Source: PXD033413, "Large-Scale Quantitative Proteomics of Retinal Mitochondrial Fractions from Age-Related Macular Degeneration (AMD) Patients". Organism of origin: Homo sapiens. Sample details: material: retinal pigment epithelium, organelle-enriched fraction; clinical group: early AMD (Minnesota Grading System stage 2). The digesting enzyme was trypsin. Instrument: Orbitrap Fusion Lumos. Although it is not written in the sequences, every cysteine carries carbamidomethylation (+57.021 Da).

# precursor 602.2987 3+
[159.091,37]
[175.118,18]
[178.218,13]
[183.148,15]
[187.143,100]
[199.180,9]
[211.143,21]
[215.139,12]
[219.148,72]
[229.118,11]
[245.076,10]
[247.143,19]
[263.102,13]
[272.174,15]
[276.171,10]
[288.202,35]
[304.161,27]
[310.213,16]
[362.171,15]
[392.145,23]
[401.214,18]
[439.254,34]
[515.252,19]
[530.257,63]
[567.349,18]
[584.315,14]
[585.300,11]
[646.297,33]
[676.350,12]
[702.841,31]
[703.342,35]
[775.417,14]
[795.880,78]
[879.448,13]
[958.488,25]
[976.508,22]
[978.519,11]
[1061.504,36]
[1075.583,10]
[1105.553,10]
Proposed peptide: TLWLFDIDRDPEER (99%)
Modifications: none; Chemical formula: C81H121N21O26; Monoisotopic mass: 1803.8792 Da; Error: -2.7 ppm; Matched intensity: 50%; Backbone bonds with an ion: 7 of 13; Protein match: Arylsulfatase B (ARSB, P15848); Species: Homo sapiens
Fragment ions:
* 187.143 = a2
* 795.880 = y12++
* 530.257 = y4
* 159.091 = immonium W
* 703.342 = y11++ M+1
* 646.297 = y10++
* 702.841 = y11++
* 304.161 = y2
* 515.252 = y8++
* 401.214 = b3
* 175.118 = y1
* 263.102 = internal FD
* 215.139 = b2
* 229.118 = internal DI